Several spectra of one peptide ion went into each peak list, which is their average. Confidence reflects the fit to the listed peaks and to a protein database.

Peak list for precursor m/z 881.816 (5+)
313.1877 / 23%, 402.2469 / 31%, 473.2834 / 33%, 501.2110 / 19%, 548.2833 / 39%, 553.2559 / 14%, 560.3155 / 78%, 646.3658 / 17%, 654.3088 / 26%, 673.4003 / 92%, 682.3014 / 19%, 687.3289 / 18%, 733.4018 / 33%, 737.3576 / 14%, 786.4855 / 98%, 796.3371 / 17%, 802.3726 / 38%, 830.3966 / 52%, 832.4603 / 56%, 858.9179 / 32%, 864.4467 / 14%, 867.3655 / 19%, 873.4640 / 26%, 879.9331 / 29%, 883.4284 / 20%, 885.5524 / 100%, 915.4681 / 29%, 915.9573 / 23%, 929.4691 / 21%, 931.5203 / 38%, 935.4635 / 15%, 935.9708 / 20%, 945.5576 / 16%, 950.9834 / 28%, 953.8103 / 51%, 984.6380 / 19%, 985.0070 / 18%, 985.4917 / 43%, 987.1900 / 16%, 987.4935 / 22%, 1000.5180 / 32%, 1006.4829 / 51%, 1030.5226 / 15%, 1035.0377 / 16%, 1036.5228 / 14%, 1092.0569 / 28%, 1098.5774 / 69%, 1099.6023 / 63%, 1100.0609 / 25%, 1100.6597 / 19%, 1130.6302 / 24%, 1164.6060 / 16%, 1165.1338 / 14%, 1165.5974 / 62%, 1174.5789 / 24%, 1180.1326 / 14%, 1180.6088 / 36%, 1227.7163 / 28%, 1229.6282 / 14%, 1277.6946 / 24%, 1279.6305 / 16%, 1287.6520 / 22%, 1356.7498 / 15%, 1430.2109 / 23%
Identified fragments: 553.26: b5; 654.31: a6; 682.30: b6; 687.33: y11(2+); 802.37: y13(2+); 858.92: y14(2+); 915.47: y15(2+); 915.96: y15(2+) isotope; 950.98: y16(2+); 953.81: y24(3+); 1000.52: y17(2+); 1098.58: y19(2+); 1430.21: y24(2+)
Top candidate: HVANMEN[+0.9840]AN[+0.9840]STEFVPDC[+57.0215]KYPVVALITEWRDENGNVEVR [85%]
Mods: deamidation on N7, deamidation on N9 and carbamidomethylation on C17 | Chemical formula: C190H290N52O65S2 | Monoisotopic mass: 4404.0427 Da | Explained intensity: 20% | Bonds covered: 10 of 37 | Source protein: CTP synthase (pyrG, P0A7E5)

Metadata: The sample is from Escherichia coli. The experiment used HCD for fragmentation.